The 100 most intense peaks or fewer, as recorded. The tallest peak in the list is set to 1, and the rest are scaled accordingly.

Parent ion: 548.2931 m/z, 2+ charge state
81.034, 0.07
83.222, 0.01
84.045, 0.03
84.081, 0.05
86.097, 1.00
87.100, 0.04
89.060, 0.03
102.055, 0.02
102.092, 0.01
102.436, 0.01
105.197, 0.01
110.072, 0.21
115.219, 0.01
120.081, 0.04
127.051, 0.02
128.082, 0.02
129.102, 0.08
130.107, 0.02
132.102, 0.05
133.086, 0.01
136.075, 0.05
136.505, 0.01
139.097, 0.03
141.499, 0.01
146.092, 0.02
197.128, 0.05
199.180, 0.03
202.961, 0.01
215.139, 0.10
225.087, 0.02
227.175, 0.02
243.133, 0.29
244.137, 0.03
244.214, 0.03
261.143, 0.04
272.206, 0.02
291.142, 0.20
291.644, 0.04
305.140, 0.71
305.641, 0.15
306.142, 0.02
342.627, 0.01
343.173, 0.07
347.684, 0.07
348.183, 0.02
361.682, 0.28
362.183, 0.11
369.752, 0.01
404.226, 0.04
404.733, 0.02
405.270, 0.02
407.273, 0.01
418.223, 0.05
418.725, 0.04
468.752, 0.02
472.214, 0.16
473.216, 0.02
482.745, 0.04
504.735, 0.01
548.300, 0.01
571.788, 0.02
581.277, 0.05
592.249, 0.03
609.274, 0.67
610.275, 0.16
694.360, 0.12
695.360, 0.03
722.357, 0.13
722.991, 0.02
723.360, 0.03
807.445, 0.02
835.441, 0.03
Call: RADEHILEL [99%]
Calculated mass: 1094.5720 Da; Precursor error: -0.3 ppm; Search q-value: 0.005; Species: Homo sapiens; Neutral mass: 1094.572 Da; Stretches of unproven order: R1-D3
Identified fragments: imm(E-H2O) = 84.045, imm(L/I) = 86.097, imm(L/I) iso1 = 87.100, imm(E) = 102.055, imm(H) = 110.072, y1 = 132.102, internal IL-CO = 199.180, internal IL = 227.175, y2-H2O = 243.133, y2-H2O iso1 = 244.137, y2 = 261.143, b5²⁺ = 305.140, b5²⁺ iso1 = 305.641, b5²⁺ iso2 = 306.142, b3 = 343.173, b6²⁺ = 361.682, b6²⁺ iso1 = 362.183, b7²⁺ = 418.223, b7²⁺ iso1 = 418.725, b4 = 472.214, b4 iso1 = 473.216, b8²⁺ = 482.745, a5 = 581.277, b5-NH3 = 592.249, b5 = 609.274, b5 iso1 = 610.275, a6 = 694.360, a6 iso1 = 695.360, b6 = 722.357, b6 iso1 = 723.360, a7 = 807.445, b7 = 835.441

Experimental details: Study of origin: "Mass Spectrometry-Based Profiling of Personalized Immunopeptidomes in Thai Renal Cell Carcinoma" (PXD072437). organism=Homo sapiens. Tissue pulverised and lysed; HLA class I complexes immunopurified with W6/32 antibody on Protein G; peptides eluted in 10% acetic acid; offline RP-HPLC into 11 pooled fractions; nano LC-MS/MS on Q Exactive, label-free. Conditions of this sample: material: kidney tumour tissue; clinical group: renal cell carcinoma; extract: HLA class I immunopeptides (W6/32 immunoprecipitation); fraction: 4. Keep in mind that nobody digested this sample with a protease before measuring it. The mass spectrometer was Q Exactive HF.